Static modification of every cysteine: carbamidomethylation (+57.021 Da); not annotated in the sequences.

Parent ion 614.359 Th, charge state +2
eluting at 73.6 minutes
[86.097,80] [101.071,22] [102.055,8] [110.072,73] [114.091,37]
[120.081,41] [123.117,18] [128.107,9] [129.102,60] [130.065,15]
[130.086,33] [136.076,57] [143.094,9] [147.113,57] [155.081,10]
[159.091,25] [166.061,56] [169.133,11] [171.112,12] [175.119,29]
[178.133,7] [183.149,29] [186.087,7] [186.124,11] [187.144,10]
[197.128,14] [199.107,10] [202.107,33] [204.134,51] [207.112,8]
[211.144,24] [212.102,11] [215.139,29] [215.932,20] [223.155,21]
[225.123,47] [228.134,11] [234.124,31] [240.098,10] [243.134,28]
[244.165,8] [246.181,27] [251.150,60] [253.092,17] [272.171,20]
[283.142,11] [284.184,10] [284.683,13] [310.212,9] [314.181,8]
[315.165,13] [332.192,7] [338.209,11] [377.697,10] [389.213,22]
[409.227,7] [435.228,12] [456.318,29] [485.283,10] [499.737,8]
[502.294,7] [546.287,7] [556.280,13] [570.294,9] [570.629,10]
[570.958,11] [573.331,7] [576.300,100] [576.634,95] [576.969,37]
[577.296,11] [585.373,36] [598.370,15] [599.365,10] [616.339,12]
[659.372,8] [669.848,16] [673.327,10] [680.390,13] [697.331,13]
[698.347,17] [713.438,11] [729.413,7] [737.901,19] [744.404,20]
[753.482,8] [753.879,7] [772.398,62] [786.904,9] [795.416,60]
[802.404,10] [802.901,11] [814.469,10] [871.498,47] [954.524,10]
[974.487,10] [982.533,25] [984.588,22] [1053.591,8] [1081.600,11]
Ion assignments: 147.113 (y1), 246.181 (y2), 456.318 (y4), 753.482 (y7), 673.327 (b5), 772.398 (b6), 435.228 (b7 2+), 982.533 (b8), 1081.600 (b9), 129.102 (y1-H2O), 130.086 (y1-NH3), 377.697 (b6-H2O 2+), 744.404 (a6), 86.097 (L/I immonium), 102.055 (E immonium), 120.081 (F immonium)
Hits:
1. [Acetyl]-REFPTVPLVK - weak, 60%
2. anything else - weak, 40%
Observed mass: 1226.703 Da

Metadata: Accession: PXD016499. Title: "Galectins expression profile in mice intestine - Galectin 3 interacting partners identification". Taxonomy: Mus musculus. Conditions of this sample: strain: C57BL/6; material: jejunum enterocytes. The proteins were cleaved with trypsin. Peptides were fragmented with HCD.